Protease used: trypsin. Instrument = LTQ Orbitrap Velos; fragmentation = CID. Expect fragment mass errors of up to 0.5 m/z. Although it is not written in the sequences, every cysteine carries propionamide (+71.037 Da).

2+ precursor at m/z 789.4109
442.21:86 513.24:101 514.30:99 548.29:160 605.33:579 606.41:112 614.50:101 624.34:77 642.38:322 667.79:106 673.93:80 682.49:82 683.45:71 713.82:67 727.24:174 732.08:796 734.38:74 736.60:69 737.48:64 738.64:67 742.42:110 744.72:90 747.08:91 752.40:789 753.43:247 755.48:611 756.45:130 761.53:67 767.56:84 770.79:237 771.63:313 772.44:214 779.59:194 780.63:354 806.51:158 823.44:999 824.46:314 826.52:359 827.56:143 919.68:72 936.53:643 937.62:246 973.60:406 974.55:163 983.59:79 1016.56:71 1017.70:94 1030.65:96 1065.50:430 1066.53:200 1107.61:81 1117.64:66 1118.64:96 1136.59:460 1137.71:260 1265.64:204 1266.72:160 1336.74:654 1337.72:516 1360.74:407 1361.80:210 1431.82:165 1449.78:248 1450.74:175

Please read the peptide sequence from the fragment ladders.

Given a precursor m/z of 789.4109 and a charge of 2+, the neutral mass equals 1576.807 Da.

y series, C-terminal residue first, counted from water plus a proton (19.018):
y ion 548.29: +529.27 = a gap of unknown composition
y ion 605.33: +57.04 = G
y ion 752.40: +147.07 = F
y ion 823.44: +71.04 = A
y ion 936.53: +113.09 = L/I
y ion 1065.50: +128.97 = E
y ion 1136.59: +71.09 = A
y ion 1265.64: +129.05 = E
y ion 1336.74: +71.10 = A
y ion 1449.78: +113.04 = L/I
From the final y ion to the full peptide (MH+): 128.03 = K/Q

With a proton (1.007) as the starting point, the b ladder from the N-terminus reads:
b ion 442.21: +441.20 = a gap of unknown composition
b ion 513.24: +71.03 = A
b ion 642.38: +129.14 = E
b ion 755.48: +113.10 = L/I
b ion 826.52: +71.04 = A
b ion 973.60: +147.08 = F
b ion 1030.65: +57.05 = G
b ion 1117.64: +86.99 = S
b ion 1360.74: +243.10 = a gap, perhaps D + K/Q, or E + N, or G + W, or R + S
b ion 1431.82: +71.08 = A
Remainder from the last b ion to MH+ minus water: 127.98 = K/Q

The steps fix (K/Q)LAEAELAFGS[gap 243.10]A(K/Q), where a mass stands for residues that they leave open. L is written for L/I.

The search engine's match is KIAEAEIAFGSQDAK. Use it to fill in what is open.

243.10 = QD (calculated 243.086)
The whole peptide comes to 1576.810 Da, against 1576.807 measured.

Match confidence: very high, 99%
Assignments:
* 548.29 = y(5)
* 605.33 = y(6)
* 752.40 = y(7)
* 823.44 = y(8)
* 936.53 = y(9)
* 1065.50 = y(10)
* 1136.59 = y(11)
* 1265.64 = y(12)
* 1336.74 = y(13)
* 1449.78 = y(14)
* 442.21 = b(4)
* 513.24 = b(5)
* 642.38 = b(6)
* 755.48 = b(7)
* 826.52 = b(8)
* 973.60 = b(9)
* 1030.65 = b(10)
* 1117.64 = b(11)
* 1360.74 = b(13)
* 1431.82 = b(14)
* 734.38 = y(7)-H2O
* 806.51 = y(8)-NH3
* 1118.64 = y(11)-H2O
* 624.34 = b(6)-H2O
* 738.64 = b(7)-NH3
* 780.63 = p-H2O²⁺
* 606.41 = y(6) 13C
* 753.43 = y(7) 13C
* 756.45 = b(7) 13C
* 824.46 = y(8) 13C
* 827.56 = b(8) 13C
* 937.62 = y(9) 13C
* 974.55 = b(9) 13C
* 1066.53 = y(10) 13C
* 1137.71 = y(11) 13C
* 1266.72 = y(12) 13C
* 1337.72 = y(13) 13C
* 1361.80 = b(13) 13C
* 1450.74 = y(14) 13C